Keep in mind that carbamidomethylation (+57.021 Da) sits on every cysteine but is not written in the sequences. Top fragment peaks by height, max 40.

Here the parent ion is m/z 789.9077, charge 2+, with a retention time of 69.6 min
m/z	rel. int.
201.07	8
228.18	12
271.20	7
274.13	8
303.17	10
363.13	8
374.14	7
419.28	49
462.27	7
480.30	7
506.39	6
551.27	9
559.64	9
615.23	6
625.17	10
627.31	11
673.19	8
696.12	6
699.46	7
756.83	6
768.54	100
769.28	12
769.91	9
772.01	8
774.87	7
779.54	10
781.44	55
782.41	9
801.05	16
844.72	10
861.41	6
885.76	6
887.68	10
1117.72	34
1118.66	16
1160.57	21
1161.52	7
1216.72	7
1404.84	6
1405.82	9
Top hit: [+43.0058]-YRVPQLSTGDMLR
Reliability: 80%
Precursor neutral mass: 1577.801 Da
Fragment ions:
ion	m/z
y3	419.28
y7	779.54
y10	1117.72
y11	1216.72
b2	363.13
b3	462.27
b7	887.68
b10	1160.57
b12	1404.84
y2-NH3	271.20
y10++ or b4	559.64
y10 13C	1118.66
b10 13C	1161.52

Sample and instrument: Organism(s): Methylorubrum extorquens PA1. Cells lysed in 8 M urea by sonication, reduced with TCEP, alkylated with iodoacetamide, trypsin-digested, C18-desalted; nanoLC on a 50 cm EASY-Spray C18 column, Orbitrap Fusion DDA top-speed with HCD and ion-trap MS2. Recorded for this sample: strain: PA1; material: bacterial cells. Cleavage enzyme: trypsin. How were the spectra acquired? On Orbitrap Fusion, using HCD. Expect fragment mass errors of up to 0.5 m/z.